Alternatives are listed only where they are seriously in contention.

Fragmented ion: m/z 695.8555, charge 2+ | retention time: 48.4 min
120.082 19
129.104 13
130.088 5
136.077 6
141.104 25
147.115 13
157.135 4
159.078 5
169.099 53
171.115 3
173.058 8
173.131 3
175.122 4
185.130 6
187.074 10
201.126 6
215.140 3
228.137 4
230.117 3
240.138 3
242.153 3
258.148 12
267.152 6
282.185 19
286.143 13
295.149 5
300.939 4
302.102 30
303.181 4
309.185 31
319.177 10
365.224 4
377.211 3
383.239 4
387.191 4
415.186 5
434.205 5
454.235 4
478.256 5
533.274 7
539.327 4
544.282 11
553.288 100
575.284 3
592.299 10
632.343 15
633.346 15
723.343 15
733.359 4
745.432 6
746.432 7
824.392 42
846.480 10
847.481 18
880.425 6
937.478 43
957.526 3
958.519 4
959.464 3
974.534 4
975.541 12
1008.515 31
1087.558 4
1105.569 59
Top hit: DGLPALTMNTTEK
Estimated confidence: 0.99
Modified residues: none; Formula: C58H99N15O22S; Error: +11.1 ppm; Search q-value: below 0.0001; Order not fixed by the main ion series: D1-G2, T11-E12
Fragment assignments: 553.288 y10++; 1105.569 y10; 169.099 int PA; 937.478 y8; 824.392 y7; 1008.515 y9; 141.104 int PA-CO; 282.185 int LPA; 723.343 y6; 286.143 b3; 129.104 y1-H2O; 147.115 y1; 258.148 a3; 544.282 y10-H2O++; 592.299 y5; 173.058 b2; 185.130 int AL; 130.088 y1-NH3; 478.256 y4; 1087.558 y10-H2O; 454.235 b5; 157.135 int AL-CO; 171.115 int GL; 377.211 y3; 215.140 int LT
Probable co-eluting peptide: DADLQTIVVDSGR (2+, m/z 694.86): 175.122 y1; 187.074 b2; 302.102 b3; 319.177 y3; 415.186 b4; 434.205 y4; 533.274 y5; 632.343 y6; 745.432 y7; 846.480 y8; 974.534 y9

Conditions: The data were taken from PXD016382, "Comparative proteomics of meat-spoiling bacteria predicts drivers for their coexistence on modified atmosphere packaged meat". Sample details: material: bacterial cells; medium: meat simulation medium; time: exponential growth phase. Cleaved with trypsin. For these measurements the instrument was Q Exactive HF-X and fragmentation was done by HCD.